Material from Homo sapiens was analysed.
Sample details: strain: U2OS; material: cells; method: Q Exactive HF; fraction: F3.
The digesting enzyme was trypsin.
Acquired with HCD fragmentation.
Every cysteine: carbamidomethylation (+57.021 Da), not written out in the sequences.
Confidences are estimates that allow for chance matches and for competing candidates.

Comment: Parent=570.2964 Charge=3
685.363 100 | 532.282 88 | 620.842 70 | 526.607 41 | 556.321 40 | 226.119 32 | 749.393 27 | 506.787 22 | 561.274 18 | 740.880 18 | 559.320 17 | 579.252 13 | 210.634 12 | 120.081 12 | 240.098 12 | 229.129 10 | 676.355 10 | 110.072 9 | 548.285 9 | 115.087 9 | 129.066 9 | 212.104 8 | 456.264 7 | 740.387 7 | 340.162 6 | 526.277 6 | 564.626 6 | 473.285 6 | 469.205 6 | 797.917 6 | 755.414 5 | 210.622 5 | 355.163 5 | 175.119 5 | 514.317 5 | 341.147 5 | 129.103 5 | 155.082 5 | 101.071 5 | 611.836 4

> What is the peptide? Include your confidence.
* GGPQEEVTRGPQGALGR (confidence 99%)

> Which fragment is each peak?
101.071 imm Q
129.066 internal GA
155.082 internal GP
175.119 y1
212.104 b3
226.119 internal PQ
340.162 b4
355.163 internal PQE
456.264 y9^2
469.205 b5
473.285 y5
506.787 y10^2
532.282 y15^3
556.321 y11^2
564.626 precursor-NH3^3
611.836 y12-H2O^2
620.842 y12^2
676.355 y13-H2O^2
685.363 y13^2
740.387 y14-H2O^2
740.880 y14-NH3^2
749.393 y14^2
755.414 y8
797.917 y15^2